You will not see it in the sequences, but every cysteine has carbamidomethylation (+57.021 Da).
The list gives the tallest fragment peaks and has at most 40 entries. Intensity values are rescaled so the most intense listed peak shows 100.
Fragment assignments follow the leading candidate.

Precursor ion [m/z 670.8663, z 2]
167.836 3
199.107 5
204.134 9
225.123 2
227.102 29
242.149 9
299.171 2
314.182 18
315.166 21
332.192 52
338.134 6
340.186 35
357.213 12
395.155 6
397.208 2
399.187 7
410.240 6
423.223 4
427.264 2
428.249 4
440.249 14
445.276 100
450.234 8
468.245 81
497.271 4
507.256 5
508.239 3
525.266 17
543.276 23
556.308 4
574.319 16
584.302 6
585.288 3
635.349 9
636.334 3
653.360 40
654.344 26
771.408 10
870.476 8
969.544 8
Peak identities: 771.408: y7 | 870.476: y8 | 969.544: y9
Sequences that fit:
1. GTGGVVVGTQNPVR (tentative, 60%)
Observed mass: 1339.718 Da

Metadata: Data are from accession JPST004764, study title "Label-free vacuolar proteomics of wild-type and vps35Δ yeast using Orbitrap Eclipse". The sample was prepared from Saccharomyces cerevisiae. The sample: strain: BY4741; material: isolated vacuoles; genotype: vps35 deletion; time: stationary phase. The peptides result from digestion with trypsin. Note that the data were acquired on Orbitrap Eclipse with HCD fragmentation.